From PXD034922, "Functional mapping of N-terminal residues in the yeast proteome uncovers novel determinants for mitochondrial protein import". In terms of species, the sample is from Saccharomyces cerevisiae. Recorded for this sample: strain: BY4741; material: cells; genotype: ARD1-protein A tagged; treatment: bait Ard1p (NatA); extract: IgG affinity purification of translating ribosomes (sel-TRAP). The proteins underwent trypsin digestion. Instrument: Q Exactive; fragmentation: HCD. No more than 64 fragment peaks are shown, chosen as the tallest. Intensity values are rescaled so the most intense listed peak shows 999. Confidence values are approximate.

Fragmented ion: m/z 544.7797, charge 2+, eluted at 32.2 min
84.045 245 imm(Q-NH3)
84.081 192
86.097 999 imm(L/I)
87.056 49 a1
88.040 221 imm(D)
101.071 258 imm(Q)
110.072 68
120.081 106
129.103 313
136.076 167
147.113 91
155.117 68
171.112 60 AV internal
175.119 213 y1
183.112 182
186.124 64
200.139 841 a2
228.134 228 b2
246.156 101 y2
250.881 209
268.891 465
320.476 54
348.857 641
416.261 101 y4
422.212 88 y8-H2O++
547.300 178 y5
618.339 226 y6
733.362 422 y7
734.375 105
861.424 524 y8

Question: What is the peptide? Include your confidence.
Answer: NLQDAMAVAR
Confidence: 99%
Next best: none

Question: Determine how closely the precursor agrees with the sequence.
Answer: Theory gives m/z 544.7795; the error is then +0.4 ppm.

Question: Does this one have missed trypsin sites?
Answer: No.

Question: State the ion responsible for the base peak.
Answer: m/z 86.097 is imm(L/I): the immonium ion of leucine or isoleucine.

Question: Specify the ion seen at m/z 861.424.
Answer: That peak, m/z 861.424, is y8: the last 8 residues (QDAMAVAR), charge 1+.